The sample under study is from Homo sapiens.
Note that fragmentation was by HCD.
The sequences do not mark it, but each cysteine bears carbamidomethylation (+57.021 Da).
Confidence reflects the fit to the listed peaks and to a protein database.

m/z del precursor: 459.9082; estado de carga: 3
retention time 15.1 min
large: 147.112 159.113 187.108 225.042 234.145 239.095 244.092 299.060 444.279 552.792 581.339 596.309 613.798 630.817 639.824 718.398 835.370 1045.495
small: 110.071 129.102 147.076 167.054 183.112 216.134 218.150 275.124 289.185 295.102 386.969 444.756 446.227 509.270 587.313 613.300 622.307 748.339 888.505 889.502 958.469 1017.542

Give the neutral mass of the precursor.
Computed: 1376.703 Da. Method: (m/z − 1.00728) × 3.

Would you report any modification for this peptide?
No, nothing to report.

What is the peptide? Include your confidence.
VSSSEGIHHPISK [very high]

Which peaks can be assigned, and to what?
immonium H at 110.07, y(1)-H2O at 129.10, y(1) at 147.11, a(2) at 159.11, b(2) at 187.11, y(2)-H2O at 216.13, y(2) at 234.15, int(HH) at 275.12, y(4) at 444.28, y(8) 2+ at 444.76, y(10) 2+ at 552.79, y(5) at 581.34, y(11) 2+ at 596.31, y(12)-H2O 2+ at 630.82, y(12) 2+ at 639.82, y(6) at 718.40, y(8) at 888.51, y(8) isotope at 889.50, y(9) at 1017.54